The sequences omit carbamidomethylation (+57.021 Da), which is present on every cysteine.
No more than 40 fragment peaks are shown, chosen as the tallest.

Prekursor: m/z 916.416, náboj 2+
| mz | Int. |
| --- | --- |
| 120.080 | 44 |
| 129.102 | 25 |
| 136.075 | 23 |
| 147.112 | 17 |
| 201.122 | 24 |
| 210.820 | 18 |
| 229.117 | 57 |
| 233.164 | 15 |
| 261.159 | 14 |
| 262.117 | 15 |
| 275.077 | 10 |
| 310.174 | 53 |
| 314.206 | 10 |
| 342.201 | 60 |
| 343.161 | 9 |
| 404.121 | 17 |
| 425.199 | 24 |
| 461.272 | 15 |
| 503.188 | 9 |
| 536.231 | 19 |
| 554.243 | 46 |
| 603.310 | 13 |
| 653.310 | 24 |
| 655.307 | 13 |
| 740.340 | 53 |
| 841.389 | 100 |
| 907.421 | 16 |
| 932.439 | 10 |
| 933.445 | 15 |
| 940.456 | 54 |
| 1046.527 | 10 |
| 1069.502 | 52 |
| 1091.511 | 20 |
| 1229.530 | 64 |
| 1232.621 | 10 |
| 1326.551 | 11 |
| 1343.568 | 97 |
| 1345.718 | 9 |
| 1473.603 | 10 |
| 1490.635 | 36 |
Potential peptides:
  LDLFNCEVTSVEDYK [fairly confident, 90%]
Monoisotopic mass: 1830.8346 Da
Cleavages seen: 13 of 14
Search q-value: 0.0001
Protein: Acidic leucine-rich nuclear phosphoprotein 32 family member B-like (LOC116288169, A0A6P8HDY6)
Residues: 113-127
Measured neutral mass: 1830.817 Da
Assigned peaks:
y1: 147.112
y2: 310.174
y3: 425.199
y4: 554.243
y5: 653.310
y6: 740.340
y7: 841.389
y8: 940.456
y9: 1069.502
y10: 1229.530
y11: 1343.568
y12: 1490.635
b2: 229.117
b3: 342.201
b5: 603.310
y1-18: 129.102
y4-18: 536.231
y11-17: 1326.551
y12-17: 1473.603
a2: 201.122
a3: 314.206
precursor-18(2+): 907.421
int(LF-28): 233.164
int(LF): 261.159
int(FN): 262.117
int(NC): 275.077
int(NCE): 404.121
int(NCEV): 503.188
imm F: 120.080
imm Y: 136.075

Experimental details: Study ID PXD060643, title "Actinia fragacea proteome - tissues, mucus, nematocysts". The sample originates from Actinia fragacea. Enzyme used for proteolysis: trypsin. Instrument: Q Exactive HF; fragmentation: HCD.